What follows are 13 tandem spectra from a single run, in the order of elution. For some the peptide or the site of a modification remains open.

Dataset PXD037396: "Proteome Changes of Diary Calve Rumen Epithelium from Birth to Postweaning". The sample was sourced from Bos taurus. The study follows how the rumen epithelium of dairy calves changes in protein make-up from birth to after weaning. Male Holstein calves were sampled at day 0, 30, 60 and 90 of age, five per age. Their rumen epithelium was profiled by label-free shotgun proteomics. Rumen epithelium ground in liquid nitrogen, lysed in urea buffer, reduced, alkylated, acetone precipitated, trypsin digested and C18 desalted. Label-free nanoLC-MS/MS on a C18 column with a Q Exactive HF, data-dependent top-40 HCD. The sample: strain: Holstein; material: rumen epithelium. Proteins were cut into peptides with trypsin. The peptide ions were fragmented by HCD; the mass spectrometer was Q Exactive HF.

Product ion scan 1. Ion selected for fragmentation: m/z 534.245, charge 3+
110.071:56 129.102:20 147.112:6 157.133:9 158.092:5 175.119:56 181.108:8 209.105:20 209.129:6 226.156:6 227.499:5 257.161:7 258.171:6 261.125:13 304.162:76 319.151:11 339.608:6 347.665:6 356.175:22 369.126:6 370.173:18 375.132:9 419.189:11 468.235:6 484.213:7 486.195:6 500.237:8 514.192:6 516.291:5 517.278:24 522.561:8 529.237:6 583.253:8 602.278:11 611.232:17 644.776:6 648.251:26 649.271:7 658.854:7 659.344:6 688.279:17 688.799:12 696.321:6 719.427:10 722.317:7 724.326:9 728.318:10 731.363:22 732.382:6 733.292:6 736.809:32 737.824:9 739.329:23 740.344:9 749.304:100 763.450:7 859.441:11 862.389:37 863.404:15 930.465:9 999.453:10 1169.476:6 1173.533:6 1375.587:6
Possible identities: {"KPSDSSHITNDDER": "almost certain"}
Matched peaks:
mz,ion
110.071,immonium H
158.092,y(1)-17
175.119,y(1)
209.129,b(2)-17
226.156,b(2)
304.162,y(2)
370.173,b(7)^2
419.189,y(3)
468.235,b(9)-18^2
500.237,y(8)^2
583.253,b(11)-17^2
602.278,b(6)
644.776,y(11)^2
648.251,y(5)
688.279,y(12)^2
722.317,b(7)-17
736.809,y(13)^2
739.329,b(7)
749.304,y(6)
862.389,y(7)
999.453,y(8)
1173.533,y(10)
1375.587,y(12)

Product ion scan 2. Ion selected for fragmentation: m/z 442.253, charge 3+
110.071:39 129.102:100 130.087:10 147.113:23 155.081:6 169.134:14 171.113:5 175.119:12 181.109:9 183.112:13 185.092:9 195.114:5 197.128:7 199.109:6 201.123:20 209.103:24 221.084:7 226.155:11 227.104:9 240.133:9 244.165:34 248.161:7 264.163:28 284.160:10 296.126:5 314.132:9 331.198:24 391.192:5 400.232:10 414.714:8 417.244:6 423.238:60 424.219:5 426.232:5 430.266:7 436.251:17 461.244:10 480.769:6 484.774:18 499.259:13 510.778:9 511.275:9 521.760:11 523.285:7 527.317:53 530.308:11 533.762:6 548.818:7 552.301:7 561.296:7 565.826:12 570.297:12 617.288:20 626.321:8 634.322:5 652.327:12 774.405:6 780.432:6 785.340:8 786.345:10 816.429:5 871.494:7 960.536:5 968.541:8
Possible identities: {"EVKPSEKPVSPK": "almost certain"}
Matched peaks:
mz,ion
129.102,y(1)-18
130.087,y(1)-17
147.113,y(1)
201.123,a(2)
226.155,y(2)-18
244.165,y(2)
264.163,y(5)^2
284.160,PVS internal
296.126,PSE-18 internal
314.132,PSE internal
331.198,y(3)
430.266,y(4)
436.251,y(8)^2
484.774,y(9)^2
523.285,b(5)-18
527.317,y(5)
548.818,y(10)^2
652.327,b(6)-18
780.432,b(7)-18
871.494,y(8)
968.541,y(9)

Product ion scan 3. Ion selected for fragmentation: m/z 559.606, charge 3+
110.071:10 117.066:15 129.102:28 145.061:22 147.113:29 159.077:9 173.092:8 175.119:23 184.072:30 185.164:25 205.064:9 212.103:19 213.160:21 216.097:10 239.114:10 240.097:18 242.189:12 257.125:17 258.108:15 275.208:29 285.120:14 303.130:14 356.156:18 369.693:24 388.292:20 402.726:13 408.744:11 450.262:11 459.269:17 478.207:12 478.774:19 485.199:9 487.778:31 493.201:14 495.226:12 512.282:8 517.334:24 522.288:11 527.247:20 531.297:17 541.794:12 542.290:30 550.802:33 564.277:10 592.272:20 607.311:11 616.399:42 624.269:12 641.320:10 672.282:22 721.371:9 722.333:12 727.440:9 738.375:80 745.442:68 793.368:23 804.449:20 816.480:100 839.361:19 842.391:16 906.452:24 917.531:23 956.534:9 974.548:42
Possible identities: {"(pyro)-QQQQESQVPEEHVK": "highly likely"}
Matched peaks:
mz,ion
110.071,immonium H
129.102,y(1)-18
147.113,y(1)
212.103,a(2)
240.097,b(2)
369.693,y(6)^2
478.207,b(4)-18
512.282,y(4)
641.320,y(5)
738.375,y(6)

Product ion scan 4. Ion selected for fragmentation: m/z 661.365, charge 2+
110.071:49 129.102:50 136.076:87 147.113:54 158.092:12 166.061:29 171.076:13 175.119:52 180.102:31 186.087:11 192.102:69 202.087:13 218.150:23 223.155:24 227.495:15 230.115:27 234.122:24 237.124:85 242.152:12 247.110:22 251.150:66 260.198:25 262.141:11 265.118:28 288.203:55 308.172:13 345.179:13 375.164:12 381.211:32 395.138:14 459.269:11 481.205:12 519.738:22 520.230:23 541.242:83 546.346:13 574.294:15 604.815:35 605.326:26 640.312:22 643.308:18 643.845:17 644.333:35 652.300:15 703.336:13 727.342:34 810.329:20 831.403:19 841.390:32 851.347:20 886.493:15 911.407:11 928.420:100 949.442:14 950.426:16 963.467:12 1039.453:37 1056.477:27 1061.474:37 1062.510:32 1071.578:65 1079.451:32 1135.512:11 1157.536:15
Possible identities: {"LHGQEAAQGAVLK": "almost certain"}
Matched peaks:
mz,ion
110.071,immonium H
129.102,y(1)-18
147.113,y(1)
223.155,a(2)
251.150,b(2)
260.198,y(2)
308.172,b(3)
604.815,y(12)^2
886.493,y(9)
963.467,b(10)
1071.578,y(11)

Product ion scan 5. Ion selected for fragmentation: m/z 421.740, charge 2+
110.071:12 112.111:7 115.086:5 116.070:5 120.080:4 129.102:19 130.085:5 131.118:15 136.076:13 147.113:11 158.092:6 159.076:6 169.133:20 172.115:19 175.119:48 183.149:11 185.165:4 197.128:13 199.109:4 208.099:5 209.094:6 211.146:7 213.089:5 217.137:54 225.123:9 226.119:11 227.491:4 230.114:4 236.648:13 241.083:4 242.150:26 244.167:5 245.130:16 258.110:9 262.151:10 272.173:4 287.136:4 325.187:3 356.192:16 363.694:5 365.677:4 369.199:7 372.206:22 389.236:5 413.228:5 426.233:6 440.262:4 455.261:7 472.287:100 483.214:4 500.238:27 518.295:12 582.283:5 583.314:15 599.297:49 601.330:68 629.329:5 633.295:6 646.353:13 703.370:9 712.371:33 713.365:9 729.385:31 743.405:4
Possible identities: {"IQEPISR": "almost certain"}
Matched peaks:
mz,ion
158.092,y(1)-17
175.119,y(1)
225.123,b(2)-17
230.114,QE-28 internal
236.648,y(4)^2
242.150,b(2)
258.110,QE internal
262.151,y(2)
356.192,y(6)-18^2
413.228,parent-17^2
455.261,y(4)-17
472.287,y(4)
583.314,y(5)-18
601.330,y(5)
729.385,y(6)

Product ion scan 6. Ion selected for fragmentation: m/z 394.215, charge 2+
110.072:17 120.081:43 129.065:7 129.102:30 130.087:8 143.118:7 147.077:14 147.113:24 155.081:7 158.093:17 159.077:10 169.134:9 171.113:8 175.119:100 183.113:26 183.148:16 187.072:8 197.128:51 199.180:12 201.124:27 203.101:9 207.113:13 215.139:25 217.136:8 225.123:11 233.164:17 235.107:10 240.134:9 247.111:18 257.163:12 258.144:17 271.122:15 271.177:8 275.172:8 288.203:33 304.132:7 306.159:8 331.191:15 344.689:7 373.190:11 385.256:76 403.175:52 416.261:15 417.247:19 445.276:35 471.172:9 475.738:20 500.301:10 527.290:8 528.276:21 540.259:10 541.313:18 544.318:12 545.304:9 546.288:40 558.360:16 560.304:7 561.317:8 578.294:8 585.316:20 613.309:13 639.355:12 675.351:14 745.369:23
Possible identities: {"AGSHFLR": "about even", "DAIAEIR": "less likely"}
The fragments do not clearly separate these candidates.
Matched peaks under the best match:
mz,ion
110.072,immonium H
120.081,immonium F
129.065,b(2)
158.093,y(1)-17
175.119,y(1)
271.177,y(2)-17
288.203,y(2)
585.316,a(6)
613.309,b(6)

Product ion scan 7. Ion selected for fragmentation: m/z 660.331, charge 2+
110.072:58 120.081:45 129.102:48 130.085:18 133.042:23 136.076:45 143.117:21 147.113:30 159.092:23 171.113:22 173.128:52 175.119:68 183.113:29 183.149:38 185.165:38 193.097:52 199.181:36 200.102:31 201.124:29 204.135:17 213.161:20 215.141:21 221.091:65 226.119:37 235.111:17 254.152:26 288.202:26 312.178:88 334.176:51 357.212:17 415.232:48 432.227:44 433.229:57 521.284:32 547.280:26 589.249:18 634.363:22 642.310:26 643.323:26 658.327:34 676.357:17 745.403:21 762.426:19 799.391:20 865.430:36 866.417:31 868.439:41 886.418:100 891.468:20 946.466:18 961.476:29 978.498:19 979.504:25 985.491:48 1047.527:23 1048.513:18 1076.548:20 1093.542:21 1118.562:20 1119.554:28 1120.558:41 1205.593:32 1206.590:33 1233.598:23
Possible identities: {"GYLVSC(cam)LVDHR picked at isotope +1": "more likely than not"}
Matched peaks:
mz,ion
110.072,immonium H
133.042,immonium C(cam)
136.076,immonium Y
175.119,y(1)
193.097,a(2)
221.091,b(2)
312.178,y(2)
334.176,b(3)
415.232,b(4)-18
799.391,y(6)
886.418,y(7)
985.491,y(8)

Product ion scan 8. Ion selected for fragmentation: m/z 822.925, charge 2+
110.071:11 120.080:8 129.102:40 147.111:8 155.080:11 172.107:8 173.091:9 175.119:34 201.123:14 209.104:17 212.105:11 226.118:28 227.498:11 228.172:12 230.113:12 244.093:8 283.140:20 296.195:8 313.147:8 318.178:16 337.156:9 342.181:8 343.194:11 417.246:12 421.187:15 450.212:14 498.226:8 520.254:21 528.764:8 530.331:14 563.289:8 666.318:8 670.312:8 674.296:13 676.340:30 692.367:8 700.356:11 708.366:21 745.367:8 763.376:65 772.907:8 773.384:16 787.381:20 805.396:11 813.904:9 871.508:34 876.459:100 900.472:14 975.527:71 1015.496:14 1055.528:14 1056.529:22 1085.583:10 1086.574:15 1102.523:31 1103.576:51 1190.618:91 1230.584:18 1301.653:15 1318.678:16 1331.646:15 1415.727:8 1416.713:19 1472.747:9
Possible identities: {"TAGPQSQVLSGVVMDR": "almost certain"}
Matched peaks:
mz,ion
155.080,b(2)-18
173.091,b(2)
175.119,y(1)
201.123,LS internal
212.105,b(3)-18
226.118,PQ internal
230.113,b(3)
283.140,GPQ internal
313.147,PQS internal
421.187,y(3)
520.254,y(4)
670.312,b(7)
676.340,y(6)
708.366,y(13)^2
745.367,y(7)-18
763.376,y(7)
876.459,y(8)
975.527,y(9)
1085.583,y(10)-18
1103.576,y(10)
1190.618,y(11)
1301.653,y(12)-17
1318.678,y(12)
1415.727,y(13)
1472.747,y(14)
Probably co-isolated: VKDTDDVPMILVGNK (2+, m/z 822.44): y(1) 147.111, b(2) 228.172, y(3) 318.178, b(3) 343.194, y(4) 417.246, y(5) 530.331, b(6) 674.296, y(8) 871.508

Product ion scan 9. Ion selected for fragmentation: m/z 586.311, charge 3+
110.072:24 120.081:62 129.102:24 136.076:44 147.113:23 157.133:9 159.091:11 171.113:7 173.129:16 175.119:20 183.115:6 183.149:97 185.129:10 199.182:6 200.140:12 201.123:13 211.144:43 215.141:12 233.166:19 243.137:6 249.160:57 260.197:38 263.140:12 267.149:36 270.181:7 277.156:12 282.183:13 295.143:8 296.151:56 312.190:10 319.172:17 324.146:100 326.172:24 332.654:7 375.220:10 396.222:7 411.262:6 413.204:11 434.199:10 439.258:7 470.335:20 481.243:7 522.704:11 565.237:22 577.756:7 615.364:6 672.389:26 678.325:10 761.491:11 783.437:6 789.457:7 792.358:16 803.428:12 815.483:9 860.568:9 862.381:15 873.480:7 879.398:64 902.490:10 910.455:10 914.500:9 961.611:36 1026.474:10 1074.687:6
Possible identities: {"LYPIANGNNQSPIDIK": "highly likely"}
Matched peaks:
mz,ion
129.102,y(1)-18
136.076,immonium Y
147.113,y(1)
249.160,a(2)
260.197,y(2)
277.156,b(2)
375.220,y(3)
672.389,y(6)
783.437,y(7)-17
914.500,y(8)
Probably co-isolated: FFSNLMDSGR (2+, m/z 587.27): y(1) 175.119, b(2) 295.143, y(3) 319.172, y(4) 434.199, y(5) 565.237, y(6) 678.325, y(8) 879.398, y(9) 1026.474

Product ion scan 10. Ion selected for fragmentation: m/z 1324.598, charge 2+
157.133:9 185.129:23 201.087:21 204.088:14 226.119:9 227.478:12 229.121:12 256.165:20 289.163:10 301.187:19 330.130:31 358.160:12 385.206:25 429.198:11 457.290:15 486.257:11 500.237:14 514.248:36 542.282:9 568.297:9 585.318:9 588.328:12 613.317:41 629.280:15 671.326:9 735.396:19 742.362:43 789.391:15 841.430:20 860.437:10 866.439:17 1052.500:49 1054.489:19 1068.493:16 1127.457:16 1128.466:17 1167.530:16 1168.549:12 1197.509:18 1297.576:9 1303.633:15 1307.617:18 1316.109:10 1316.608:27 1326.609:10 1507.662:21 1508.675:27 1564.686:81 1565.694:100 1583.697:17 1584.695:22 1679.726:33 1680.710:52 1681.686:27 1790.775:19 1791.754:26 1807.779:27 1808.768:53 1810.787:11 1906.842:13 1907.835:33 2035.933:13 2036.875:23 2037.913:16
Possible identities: {"ALAEEVEVQDGPNEDGEMFMRPGK": "almost certain"}
Matched peaks:
mz,ion
157.133,a(2)
185.129,b(2)
201.087,AE internal
256.165,b(3)
301.187,y(3)
330.130,AEE internal
358.160,EEV internal
385.206,b(4)
429.198,AEEV internal
457.290,y(4)
486.257,a(5)
514.248,b(5)
588.328,y(5)
613.317,b(6)
735.396,y(6)
742.362,b(7)
841.430,b(8)
866.439,y(7)
1052.500,y(9)
1167.530,y(10)
1507.662,y(13)
1508.675,y(13) 13C
1564.686,y(14)
1565.694,y(14) 13C
1679.726,y(15)
1807.779,y(16)
1808.768,y(16) 13C
1906.842,y(17)

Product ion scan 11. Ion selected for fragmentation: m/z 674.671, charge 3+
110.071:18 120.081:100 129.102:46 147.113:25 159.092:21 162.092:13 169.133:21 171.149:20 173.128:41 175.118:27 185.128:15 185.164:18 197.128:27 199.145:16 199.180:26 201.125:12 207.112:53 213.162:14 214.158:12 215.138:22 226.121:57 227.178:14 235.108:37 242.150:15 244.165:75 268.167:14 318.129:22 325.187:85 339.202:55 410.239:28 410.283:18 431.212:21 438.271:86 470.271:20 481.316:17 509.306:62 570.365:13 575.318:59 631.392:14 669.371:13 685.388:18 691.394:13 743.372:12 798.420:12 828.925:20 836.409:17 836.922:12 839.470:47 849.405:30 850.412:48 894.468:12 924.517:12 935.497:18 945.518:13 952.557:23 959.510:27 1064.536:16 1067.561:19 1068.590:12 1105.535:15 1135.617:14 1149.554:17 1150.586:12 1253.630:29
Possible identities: {"FSMAGFKGEGPEVDVNLPK": "highly likely"}
Matched peaks:
mz,ion
120.081,immonium F
129.102,y(1)-18
147.113,y(1)
207.112,a(2)
235.108,b(2)
244.165,y(2)
325.187,NLP internal
570.365,y(5)
685.388,y(6)
828.925,y(16)^2
894.468,y(17)^2
1067.561,y(10)
1253.630,y(12)

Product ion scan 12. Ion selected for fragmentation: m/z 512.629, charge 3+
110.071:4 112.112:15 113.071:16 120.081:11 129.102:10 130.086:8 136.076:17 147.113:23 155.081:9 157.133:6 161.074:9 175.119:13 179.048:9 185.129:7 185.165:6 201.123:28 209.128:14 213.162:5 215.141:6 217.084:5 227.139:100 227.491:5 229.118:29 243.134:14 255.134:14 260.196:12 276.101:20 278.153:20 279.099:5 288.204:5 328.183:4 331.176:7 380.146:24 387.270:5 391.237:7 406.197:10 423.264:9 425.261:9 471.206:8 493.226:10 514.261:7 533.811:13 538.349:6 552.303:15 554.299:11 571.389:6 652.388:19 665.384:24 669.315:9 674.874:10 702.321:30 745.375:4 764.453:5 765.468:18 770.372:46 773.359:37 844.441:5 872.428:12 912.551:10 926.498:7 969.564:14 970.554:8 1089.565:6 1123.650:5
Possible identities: {"VEIAGPGFINIHLR": "almost certain"}
Matched peaks:
mz,ion
110.071,immonium H
120.081,immonium F
175.119,y(1)
201.123,a(2)
229.118,b(2)
288.204,y(2)
425.261,y(3)
533.811,y(9)^2
538.349,y(4)
652.388,y(5)
765.468,y(6)
912.551,y(7)
969.564,y(8)
1123.650,y(10)

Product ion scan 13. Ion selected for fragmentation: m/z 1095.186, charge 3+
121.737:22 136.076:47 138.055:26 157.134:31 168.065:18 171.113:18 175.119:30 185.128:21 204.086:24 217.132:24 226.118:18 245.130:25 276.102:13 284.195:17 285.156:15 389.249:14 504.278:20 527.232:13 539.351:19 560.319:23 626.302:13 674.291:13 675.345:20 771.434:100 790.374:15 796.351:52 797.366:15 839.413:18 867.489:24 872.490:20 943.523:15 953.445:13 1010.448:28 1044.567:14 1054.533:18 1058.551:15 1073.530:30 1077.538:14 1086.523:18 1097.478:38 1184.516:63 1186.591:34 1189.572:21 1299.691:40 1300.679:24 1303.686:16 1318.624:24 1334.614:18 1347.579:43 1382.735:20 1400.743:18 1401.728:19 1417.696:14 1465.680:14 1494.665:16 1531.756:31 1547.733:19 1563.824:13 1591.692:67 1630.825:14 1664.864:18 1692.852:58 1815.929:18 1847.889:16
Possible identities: {"AIYDIERPDLITYEPFYSSGYDDKQER": "almost certain"}
Matched peaks:
mz,ion
136.076,immonium Y
157.134,a(2)
175.119,y(1)
185.128,b(2)
217.132,PF-28 internal
245.130,PF internal
560.319,y(4)
674.291,y(11)^2
675.345,y(5)
790.374,y(6)
796.351,y(13)^2
953.445,y(7)
1010.448,y(8)
1073.530,b(9)
1097.478,y(9)
1184.516,y(10)
1186.591,b(10)
1299.691,b(11)
1347.579,y(11)
1382.735,b(12)-18
1400.743,b(12)
1494.665,y(12)
1563.824,b(13)
1591.692,y(13)
1692.852,b(14)
Probably co-isolated: QM(ox)VGQVNVEMDATPGIDLTR (2+, m/z 1095.52): b(2) 276.102, y(3) 389.249, y(4) 504.278, y(7) 771.434, y(9) 943.523, y(10) 1058.551, y(12) 1318.624, y(13) 1417.696